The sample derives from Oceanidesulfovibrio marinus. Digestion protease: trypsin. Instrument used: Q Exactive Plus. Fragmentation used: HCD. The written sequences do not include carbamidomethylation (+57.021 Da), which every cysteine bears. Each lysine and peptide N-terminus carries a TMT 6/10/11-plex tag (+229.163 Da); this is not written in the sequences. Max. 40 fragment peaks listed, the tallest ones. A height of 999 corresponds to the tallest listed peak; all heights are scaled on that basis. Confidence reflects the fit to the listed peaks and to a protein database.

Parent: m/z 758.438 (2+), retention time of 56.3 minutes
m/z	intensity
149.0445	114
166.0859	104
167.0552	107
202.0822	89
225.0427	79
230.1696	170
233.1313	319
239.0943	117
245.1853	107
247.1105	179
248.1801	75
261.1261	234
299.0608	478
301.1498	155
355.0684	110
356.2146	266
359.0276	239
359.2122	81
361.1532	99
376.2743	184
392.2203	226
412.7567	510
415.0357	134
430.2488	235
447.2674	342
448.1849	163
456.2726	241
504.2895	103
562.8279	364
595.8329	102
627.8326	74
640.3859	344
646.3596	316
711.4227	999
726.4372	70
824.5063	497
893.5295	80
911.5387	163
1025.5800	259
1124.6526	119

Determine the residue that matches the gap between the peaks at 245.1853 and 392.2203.
The gap comes to 147.0350. The residue that fits is methionine (M) with oxidation, residue mass 147.0354.

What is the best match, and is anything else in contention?
EAPIAISNVM[Oxidation]LL [near certain, 99%]

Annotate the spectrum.
b5+ 711.4227, b6+ 824.5063, b4+ 640.3859, b8+ 1025.5800, b2+ 430.2488, y3+ 392.2203, whole tag 230.1696, int SNVM[Oxidation] 448.1849, b7+ 911.5387, int SNV 301.1498, b9+ 1124.6526, y2+ 245.1853, int NVM[Oxidation] 361.1532, b1+ 359.2122, b7-H2O+ 893.5295, precursor-CH4SO++ 726.4372

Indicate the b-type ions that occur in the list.
b1, b2, b4, b5, b6, b7, b8 and b9.